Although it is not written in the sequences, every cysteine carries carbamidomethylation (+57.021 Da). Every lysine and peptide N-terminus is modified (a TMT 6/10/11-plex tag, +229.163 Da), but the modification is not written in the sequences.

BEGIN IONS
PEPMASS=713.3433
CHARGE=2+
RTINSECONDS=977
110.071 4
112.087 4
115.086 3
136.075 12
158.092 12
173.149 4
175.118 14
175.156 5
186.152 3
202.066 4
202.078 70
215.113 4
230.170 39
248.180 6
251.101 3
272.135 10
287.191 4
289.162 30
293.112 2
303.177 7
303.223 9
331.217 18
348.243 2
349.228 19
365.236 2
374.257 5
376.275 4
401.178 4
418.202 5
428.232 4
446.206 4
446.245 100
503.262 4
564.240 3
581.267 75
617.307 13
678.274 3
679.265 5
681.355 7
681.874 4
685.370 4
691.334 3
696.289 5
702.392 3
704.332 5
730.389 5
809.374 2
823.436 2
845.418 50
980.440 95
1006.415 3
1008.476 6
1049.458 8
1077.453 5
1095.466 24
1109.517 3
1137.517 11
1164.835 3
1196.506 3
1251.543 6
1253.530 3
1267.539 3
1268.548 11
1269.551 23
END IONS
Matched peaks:
m/z 446.245: b2
m/z 980.440: y9
m/z 581.267: y5
m/z 845.418: b6
m/z 230.170: tag ion
m/z 289.162: y3
m/z 1095.466: y10
m/z 331.217: b1
m/z 175.118: y1
m/z 617.307: b4
m/z 158.092: y1-17
m/z 136.075: immonium Y
m/z 1137.517: b8
m/z 272.135: y3-17
m/z 303.223: a1
m/z 1008.476: b7
m/z 696.289: y6
m/z 704.332: p-18^2
m/z 730.389: b5
m/z 418.202: y4
m/z 679.265: y6-17
m/z 1077.453: y10-18
m/z 401.178: y4-17
m/z 215.113: y2-17
m/z 112.087: immonium R-17
m/z 428.232: b2-18
m/z 503.262: b3
m/z 564.240: y5-17
m/z 678.274: y6-18
m/z 702.392: a5
m/z 293.112: internal-YE
m/z 809.374: y7
Plausible peptides:
1) TN[+0.9840]GNIDYEGGR - almost certain, 99%
Modifications: deamidation on N2; Elemental formula: C56[13C]4H93N16[15N]O23; Calculated monoisotopic mass: 1424.6735 Da; Mass error: -1.0 ppm; Intensity explained: 71%; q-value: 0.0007; From protein: SusC/RagA family TonB-linked outer membrane protein (EU348_03050, A0A411DIJ2); Residues: 322-332; Measured neutral mass: 1424.672 Da

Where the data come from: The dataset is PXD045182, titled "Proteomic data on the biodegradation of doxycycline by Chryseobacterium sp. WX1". The sample comes from Chryseobacterium sp. P567. Sample details: strain: WX1; material: cells; time: 24 h; medium: doxycycline degradation medium. Proteins were subjected to digestion with trypsin. The measurements used Orbitrap Exploris 480 as the mass spectrometer and HCD for fragmentation.